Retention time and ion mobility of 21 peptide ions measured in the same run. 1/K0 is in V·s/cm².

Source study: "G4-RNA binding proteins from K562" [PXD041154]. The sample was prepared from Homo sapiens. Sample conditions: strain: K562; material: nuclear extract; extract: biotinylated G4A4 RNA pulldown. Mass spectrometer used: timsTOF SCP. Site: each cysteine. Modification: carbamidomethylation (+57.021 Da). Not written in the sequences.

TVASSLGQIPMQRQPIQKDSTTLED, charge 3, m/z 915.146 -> 1/K0 0.988, RT 25.3 min
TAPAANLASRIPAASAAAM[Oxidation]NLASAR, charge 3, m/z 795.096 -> 1/K0 1.067, RT 29.3 min
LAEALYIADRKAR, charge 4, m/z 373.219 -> 1/K0 0.705, RT 17.7 min
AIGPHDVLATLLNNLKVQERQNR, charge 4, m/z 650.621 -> 1/K0 0.891, RT 40.2 min
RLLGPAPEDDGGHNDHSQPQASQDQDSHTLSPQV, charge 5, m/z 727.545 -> 1/K0 0.975, RT 17.9 min
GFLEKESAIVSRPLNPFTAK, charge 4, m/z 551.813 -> 1/K0 0.877, RT 30.1 min
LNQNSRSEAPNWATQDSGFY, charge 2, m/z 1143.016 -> 1/K0 1.200, RT 28.4 min
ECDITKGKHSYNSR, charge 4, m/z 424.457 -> 1/K0 0.727, RT 7.4 min
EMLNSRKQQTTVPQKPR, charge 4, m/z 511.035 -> 1/K0 0.835, RT 9.3 min
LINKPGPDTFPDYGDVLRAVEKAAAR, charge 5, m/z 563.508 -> 1/K0 0.862, RT 38.5 min
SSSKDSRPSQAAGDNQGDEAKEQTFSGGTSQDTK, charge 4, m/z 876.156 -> 1/K0 0.854, RT 10.6 min
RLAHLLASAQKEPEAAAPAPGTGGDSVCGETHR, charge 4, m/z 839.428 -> 1/K0 1.085, RT 16.4 min
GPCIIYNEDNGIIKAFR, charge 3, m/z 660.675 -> 1/K0 0.895, RT 30.9 min
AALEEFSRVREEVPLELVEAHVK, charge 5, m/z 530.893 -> 1/K0 0.818, RT 32.9 min
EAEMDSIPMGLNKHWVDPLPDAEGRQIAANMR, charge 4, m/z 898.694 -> 1/K0 1.127, RT 32.5 min
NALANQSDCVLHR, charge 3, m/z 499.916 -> 1/K0 0.791, RT 16.1 min
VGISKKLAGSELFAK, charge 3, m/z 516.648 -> 1/K0 0.856, RT 20.2 min
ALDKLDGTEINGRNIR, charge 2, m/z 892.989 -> 1/K0 1.120, RT 17.8 min
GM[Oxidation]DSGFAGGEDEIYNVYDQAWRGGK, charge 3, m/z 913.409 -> 1/K0 1.012, RT 34.9 min
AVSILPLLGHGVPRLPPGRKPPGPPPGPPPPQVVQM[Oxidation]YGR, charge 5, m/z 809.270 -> 1/K0 1.069, RT 29.9 min
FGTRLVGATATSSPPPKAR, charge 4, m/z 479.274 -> 1/K0 0.820, RT 14.5 min